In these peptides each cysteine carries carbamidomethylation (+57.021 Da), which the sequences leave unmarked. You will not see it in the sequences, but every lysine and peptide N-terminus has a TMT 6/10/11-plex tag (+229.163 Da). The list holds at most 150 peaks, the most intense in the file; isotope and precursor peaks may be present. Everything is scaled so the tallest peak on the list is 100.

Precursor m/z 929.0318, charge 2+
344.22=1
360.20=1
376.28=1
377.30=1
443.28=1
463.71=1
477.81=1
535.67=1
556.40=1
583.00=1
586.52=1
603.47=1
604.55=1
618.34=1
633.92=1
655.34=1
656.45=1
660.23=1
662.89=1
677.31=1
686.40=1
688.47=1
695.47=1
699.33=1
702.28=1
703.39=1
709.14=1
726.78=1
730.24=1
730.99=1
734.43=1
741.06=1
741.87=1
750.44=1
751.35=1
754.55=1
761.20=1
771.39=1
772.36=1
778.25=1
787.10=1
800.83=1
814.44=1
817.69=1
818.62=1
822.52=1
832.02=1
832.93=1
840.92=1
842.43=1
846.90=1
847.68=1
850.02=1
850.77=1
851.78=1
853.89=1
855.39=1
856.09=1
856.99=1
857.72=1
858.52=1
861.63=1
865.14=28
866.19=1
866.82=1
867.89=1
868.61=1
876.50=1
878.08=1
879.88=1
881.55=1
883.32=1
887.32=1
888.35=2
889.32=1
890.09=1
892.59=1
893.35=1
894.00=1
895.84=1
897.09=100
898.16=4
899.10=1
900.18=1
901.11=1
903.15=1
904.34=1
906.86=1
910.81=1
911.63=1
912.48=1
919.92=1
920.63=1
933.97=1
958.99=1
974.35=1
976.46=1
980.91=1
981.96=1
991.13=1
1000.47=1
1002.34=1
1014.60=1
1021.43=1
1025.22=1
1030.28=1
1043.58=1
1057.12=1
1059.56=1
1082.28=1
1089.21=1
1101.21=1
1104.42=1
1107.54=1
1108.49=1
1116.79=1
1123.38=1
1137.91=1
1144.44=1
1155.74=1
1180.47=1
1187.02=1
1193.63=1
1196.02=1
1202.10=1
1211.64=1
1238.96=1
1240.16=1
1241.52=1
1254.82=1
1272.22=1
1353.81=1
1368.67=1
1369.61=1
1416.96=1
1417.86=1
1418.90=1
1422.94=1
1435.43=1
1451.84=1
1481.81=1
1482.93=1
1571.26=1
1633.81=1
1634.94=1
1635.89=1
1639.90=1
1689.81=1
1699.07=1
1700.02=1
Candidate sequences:
1. FKM(ox)PEM(ox)NIK - low
Annotation: none

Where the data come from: Organism(s): Homo sapiens. Cleavage enzyme: trypsin. Note that the data were acquired on Orbitrap Fusion with CID fragmentation. Fragment m/z values are accurate only to about 0.5.